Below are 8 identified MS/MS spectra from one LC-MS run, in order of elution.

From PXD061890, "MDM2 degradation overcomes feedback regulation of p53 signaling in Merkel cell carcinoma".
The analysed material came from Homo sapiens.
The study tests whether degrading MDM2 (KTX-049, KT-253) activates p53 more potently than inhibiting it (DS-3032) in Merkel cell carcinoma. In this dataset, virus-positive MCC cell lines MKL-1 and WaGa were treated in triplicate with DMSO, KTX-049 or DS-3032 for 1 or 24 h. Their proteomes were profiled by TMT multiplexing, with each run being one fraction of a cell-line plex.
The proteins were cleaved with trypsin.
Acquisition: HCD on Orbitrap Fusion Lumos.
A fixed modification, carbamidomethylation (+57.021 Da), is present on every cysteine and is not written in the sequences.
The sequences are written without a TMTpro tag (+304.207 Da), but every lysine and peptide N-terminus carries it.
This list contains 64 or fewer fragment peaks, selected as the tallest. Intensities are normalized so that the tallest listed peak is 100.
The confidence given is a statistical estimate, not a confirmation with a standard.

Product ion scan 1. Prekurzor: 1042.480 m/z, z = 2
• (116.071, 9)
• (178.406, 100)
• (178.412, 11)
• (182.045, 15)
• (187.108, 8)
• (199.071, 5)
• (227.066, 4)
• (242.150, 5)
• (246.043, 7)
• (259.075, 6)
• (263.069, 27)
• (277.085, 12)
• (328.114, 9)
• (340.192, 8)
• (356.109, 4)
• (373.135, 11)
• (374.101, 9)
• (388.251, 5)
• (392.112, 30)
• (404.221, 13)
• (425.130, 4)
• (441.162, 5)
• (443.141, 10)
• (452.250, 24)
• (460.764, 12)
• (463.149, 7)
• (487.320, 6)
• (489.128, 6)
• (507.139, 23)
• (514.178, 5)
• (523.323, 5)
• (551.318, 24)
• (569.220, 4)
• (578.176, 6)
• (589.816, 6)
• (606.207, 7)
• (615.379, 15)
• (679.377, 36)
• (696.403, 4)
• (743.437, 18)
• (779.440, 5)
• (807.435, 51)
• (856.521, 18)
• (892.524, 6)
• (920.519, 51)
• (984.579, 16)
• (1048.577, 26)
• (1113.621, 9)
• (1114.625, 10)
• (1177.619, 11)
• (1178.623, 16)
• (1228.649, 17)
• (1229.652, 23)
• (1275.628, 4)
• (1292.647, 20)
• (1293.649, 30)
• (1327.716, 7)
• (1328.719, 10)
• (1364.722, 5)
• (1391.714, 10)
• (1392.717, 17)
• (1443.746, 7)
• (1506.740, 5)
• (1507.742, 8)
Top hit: M(+15.99)VQQLQEDVDM(+15.99)EDAP - high, 99%
Annotated peaks: y1+ at 116.07; y2+ at 187.11; b1+ at 452.25; b2+ at 551.32; b3+ at 679.38; b4+ at 807.44; b5+ at 920.52; b6+ at 1048.58; b7+ at 1177.62; b8+ at 1292.65; b9+ at 1391.71; b10+ at 1506.74; b2-CH4SO+ at 487.32; b3-CH4SO+ at 615.38; b4-CH4SO+ at 743.44; b5-CH4SO+ at 856.52; b6-CH4SO+ at 984.58; b7-CH4SO+ at 1113.62; b8-CH4SO+ at 1228.65; b8-NH3+ at 1275.63; b9-CH4SO+ at 1327.72; a2+ at 523.32; a4+ at 779.44; a5+ at 892.52; internal QED at 373.14; internal DM(+15.99)E-H2O at 374.10; internal DM(+15.99)E at 392.11; internal M(+15.99)EDA at 463.15; internal DM(+15.99)ED at 507.14; b7-CH4SO+ iso1 at 1114.63; b7+ iso1 at 1178.62; b8-CH4SO+ iso1 at 1229.65; b8+ iso1 at 1293.65; b9-CH4SO+ iso1 at 1328.72; b10+ iso1 at 1507.74

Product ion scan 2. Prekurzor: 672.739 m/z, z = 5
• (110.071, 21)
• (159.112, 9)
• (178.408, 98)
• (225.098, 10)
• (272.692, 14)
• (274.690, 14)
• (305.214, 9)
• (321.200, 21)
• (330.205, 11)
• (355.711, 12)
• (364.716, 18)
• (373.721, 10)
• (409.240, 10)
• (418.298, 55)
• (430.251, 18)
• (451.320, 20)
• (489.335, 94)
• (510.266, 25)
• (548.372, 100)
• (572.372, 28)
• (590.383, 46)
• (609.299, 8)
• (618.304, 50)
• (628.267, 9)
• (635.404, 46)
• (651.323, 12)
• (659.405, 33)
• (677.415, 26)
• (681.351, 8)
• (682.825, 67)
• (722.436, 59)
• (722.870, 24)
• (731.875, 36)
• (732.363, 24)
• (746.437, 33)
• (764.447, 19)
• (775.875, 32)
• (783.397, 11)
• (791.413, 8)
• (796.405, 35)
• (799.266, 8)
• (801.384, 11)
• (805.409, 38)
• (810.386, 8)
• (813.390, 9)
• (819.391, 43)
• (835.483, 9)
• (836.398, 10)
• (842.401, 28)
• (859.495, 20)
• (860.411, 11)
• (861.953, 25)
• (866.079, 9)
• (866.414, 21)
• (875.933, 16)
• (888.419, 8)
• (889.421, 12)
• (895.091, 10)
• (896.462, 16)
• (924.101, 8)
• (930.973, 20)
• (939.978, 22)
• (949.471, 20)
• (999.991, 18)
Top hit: LATSSASSQSHTFISSVESECHSSPK - high, 99%
Annotated peaks: y1+ at 451.32; y2+ at 548.37; y2++ at 274.69; y3+ at 635.40; y4+ at 722.44; y5+ at 859.50; y5++ at 430.25; y6++ at 510.27; y8++ at 618.30; y9++ at 682.83; y10++ at 732.36; y11++ at 775.88; y12++ at 819.39; y13++ at 875.93; y14++ at 949.47; y15++ at 999.99; y19+++ at 813.39; y20+++ at 842.40; y21+++ at 866.08; y22+++ at 895.09; y23+++ at 924.10; b1+ at 418.30; b2+ at 489.34; b3+ at 590.38; b4+ at 677.42; b5+ at 764.45; b6+ at 835.48; b11++ at 681.35; b12++ at 731.88; b13++ at 805.41; b14++ at 861.95; y8-H2O++ at 609.30; y12-H2O++ at 810.39; b3-H2O+ at 572.37; b4-H2O+ at 659.41; b5-H2O+ at 746.44; b12-H2O++ at 722.87; b13-H2O++ at 796.41; b15-H2O++ at 896.46; b16-H2O++ at 939.98; internal SH at 225.10; immonium H at 110.07; whole tag at 305.21; y21+++ iso1 at 866.41

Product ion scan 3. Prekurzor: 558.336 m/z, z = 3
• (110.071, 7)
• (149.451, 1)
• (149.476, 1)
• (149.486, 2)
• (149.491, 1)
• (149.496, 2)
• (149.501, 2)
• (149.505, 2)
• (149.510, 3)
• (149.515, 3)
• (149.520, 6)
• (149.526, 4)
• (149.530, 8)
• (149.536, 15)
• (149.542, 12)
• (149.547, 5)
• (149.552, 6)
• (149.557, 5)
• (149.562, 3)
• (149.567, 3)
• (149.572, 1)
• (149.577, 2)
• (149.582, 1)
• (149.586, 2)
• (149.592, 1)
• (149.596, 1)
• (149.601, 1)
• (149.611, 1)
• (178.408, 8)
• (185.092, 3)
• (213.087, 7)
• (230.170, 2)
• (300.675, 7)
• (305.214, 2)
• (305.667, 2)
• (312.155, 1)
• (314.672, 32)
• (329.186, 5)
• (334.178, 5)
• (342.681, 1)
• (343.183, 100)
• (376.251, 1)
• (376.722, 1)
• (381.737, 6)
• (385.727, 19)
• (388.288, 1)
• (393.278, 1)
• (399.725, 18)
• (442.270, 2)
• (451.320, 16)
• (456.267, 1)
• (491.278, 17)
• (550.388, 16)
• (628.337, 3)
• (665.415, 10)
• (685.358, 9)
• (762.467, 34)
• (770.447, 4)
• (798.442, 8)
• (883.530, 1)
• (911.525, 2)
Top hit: ADHGLIPDVK - high, 99%
Annotated peaks: y1+ at 451.32; y2+ at 550.39; y3+ at 665.42; y4+ at 762.47; y4++ at 381.74; b1+ at 376.25; b2+ at 491.28; b3+ at 628.34; b3++ at 314.67; b4+ at 685.36; b4++ at 343.18; b5+ at 798.44; b5++ at 399.73; b6+ at 911.53; b6++ at 456.27; b3-H2O++ at 305.67; b4-H2O++ at 334.18; a5+ at 770.45; a6+ at 883.53; internal PD-CO at 185.09; internal PD at 213.09; internal PDV at 312.16; immonium H at 110.07; whole tag at 305.21

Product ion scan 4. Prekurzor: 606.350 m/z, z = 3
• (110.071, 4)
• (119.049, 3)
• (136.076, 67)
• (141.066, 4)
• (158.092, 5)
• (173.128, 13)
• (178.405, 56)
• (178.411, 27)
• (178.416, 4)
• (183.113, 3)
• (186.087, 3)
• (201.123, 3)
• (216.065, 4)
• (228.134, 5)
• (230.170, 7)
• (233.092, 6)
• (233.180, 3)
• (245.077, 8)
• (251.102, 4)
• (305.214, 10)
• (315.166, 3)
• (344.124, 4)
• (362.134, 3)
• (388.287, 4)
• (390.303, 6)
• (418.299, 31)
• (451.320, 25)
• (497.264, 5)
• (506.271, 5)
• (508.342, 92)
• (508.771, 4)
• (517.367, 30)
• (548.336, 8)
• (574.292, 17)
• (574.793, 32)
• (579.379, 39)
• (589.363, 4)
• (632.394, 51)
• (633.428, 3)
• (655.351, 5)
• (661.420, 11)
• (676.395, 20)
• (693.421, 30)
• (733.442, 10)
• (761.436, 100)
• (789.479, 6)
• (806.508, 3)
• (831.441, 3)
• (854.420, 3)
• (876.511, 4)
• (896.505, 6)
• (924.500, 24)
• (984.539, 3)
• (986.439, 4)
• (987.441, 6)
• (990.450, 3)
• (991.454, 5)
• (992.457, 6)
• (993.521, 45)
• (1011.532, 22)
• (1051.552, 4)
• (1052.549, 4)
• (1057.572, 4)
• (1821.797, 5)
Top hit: LVDEYSLNAGK - high, 99%
Annotated peaks: y1+ at 451.32; y2+ at 508.34; y3+ at 579.38; y4+ at 693.42; y5+ at 806.51; b1+ at 418.30; b2+ at 517.37; b3+ at 632.39; b4+ at 761.44; b5+ at 924.50; b6+ at 1011.53; y4-NH3+ at 676.40; y5-NH3+ at 789.48; y6-NH3+ at 876.51; b6-H2O+ at 993.52; a1+ at 390.30; a4+ at 733.44; a5+ at 896.51; internal NA-CO at 158.09; internal SL-CO at 173.13; internal SL-H2O at 183.11; internal NA at 186.09; internal SL at 201.12; internal LN at 228.13; internal YS-H2O at 233.09; internal DE at 245.08; internal YS at 251.10; internal SLN at 315.17; immonium Y at 136.08; whole tag at 305.21

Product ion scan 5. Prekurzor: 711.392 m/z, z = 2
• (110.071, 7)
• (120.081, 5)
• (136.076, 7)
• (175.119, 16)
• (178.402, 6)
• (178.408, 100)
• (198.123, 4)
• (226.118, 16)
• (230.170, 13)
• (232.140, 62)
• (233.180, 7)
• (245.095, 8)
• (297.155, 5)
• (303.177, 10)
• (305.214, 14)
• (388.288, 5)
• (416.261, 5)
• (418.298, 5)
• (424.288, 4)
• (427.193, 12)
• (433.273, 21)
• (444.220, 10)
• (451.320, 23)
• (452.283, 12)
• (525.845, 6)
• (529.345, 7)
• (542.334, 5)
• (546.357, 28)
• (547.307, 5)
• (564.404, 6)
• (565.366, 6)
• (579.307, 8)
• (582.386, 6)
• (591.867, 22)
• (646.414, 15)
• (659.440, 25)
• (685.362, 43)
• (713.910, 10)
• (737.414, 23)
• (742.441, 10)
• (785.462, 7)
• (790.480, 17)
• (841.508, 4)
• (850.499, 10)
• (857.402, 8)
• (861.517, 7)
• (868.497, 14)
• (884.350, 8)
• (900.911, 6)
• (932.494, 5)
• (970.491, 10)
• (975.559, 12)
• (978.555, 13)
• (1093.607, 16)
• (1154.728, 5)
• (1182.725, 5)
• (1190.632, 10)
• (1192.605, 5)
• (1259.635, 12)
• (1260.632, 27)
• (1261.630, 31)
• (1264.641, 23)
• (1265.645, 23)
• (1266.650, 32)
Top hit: FLGDLQPDGR - high, 99%
Annotated peaks: y1+ at 175.12; y2+ at 232.14; y4+ at 444.22; y6+ at 685.36; y8+ at 857.40; y9+ at 970.49; b1+ at 452.28; b2+ at 565.37; b4+ at 737.41; b5+ at 850.50; b6+ at 978.56; b8+ at 1190.63; y4-NH3+ at 427.19; a1+ at 424.29; immonium F at 120.08; whole tag at 305.21

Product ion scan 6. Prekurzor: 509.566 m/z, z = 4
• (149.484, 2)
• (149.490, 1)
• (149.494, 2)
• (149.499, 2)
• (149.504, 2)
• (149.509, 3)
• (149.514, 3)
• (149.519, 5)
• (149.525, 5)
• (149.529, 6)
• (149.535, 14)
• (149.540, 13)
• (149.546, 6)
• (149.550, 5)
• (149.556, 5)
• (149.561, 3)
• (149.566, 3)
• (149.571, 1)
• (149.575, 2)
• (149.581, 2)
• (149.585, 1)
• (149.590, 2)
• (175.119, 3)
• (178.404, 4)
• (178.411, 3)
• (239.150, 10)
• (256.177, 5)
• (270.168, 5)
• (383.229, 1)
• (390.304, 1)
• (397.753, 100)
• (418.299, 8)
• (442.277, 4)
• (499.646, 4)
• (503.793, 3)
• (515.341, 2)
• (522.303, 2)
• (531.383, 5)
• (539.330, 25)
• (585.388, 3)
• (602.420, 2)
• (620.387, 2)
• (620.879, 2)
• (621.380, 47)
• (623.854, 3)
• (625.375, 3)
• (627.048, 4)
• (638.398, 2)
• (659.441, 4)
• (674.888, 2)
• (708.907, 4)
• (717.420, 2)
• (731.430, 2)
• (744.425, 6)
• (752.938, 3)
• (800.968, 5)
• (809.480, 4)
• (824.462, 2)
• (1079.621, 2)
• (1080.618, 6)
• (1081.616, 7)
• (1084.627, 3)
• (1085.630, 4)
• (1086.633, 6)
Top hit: LLAGLTRPDVRPPLGR - high, 99%
Annotated peaks: y1+ at 175.12; y4+ at 442.28; y5+ at 539.33; y5++ at 270.17; y7++ at 397.75; y9++ at 503.79; y13++ at 717.42; y14++ at 752.94; y15++ at 809.48; b1+ at 418.30; b2+ at 531.38; b3+ at 602.42; b4+ at 659.44; b7++ at 515.34; b9++ at 621.38; b11+++ at 499.65; y5-NH3+ at 522.30; y11-NH3++ at 623.85; y13-NH3++ at 708.91; y14-NH3++ at 744.43; y15-NH3++ at 800.97; a1+ at 390.30; internal VR at 256.18

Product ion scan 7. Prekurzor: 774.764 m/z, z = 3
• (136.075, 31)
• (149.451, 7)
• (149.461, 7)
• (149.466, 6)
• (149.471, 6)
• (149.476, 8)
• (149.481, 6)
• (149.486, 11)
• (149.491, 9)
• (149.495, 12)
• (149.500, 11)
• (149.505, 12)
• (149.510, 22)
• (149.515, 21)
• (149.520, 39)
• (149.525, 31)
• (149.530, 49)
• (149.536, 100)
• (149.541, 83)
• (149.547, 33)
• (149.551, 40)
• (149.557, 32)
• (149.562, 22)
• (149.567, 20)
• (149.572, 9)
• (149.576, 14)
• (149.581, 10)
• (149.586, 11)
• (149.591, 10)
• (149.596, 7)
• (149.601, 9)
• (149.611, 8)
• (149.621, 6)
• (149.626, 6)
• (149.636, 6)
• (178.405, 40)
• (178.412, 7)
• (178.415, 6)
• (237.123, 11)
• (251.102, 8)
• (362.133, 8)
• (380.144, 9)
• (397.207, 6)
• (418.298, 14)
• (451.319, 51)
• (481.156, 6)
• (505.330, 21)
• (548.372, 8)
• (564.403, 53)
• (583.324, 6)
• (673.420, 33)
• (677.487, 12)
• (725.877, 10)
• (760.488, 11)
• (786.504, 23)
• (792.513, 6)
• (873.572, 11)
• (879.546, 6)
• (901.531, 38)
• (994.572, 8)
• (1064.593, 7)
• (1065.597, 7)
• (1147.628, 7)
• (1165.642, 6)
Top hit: ISPAIDYTYDSDILK - high, 99%
Annotated peaks: y1+ at 451.32; y2+ at 564.40; y3+ at 677.49; y4+ at 792.51; y5+ at 879.55; y6+ at 994.57; b1+ at 418.30; b2+ at 505.33; b4+ at 673.42; b5+ at 786.50; b6+ at 901.53; b7+ at 1064.59; b8+ at 1165.64; b8-H2O+ at 1147.63; internal DYT-H2O at 362.13; internal DYT at 380.14; internal PAID at 397.21; internal YDSD at 481.16; immonium Y at 136.08; b7+ iso1 at 1065.60

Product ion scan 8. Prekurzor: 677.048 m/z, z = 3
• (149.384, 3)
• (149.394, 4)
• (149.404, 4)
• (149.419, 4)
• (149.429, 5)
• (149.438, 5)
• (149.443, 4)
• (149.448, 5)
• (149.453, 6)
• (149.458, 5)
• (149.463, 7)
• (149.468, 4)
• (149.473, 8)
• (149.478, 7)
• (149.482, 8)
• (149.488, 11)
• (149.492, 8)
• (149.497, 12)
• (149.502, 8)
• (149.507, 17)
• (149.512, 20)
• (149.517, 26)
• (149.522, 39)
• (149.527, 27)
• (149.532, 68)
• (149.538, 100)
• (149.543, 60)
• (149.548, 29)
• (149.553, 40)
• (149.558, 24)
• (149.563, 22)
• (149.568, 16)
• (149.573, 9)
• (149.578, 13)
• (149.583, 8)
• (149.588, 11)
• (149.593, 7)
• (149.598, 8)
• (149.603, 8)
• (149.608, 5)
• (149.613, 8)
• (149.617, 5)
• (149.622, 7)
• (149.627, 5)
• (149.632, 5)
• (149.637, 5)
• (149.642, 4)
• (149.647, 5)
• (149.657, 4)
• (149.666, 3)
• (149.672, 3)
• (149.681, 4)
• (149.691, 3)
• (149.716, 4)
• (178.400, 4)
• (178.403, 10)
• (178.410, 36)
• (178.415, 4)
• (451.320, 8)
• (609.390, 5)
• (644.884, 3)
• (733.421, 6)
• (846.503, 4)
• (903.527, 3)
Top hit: EWLLGM(+15.99)LGAESAK - fairly high, 90%
Annotated peaks: y1+ at 451.32; y3+ at 609.39; b3+ at 733.42; b4+ at 846.50; b5+ at 903.53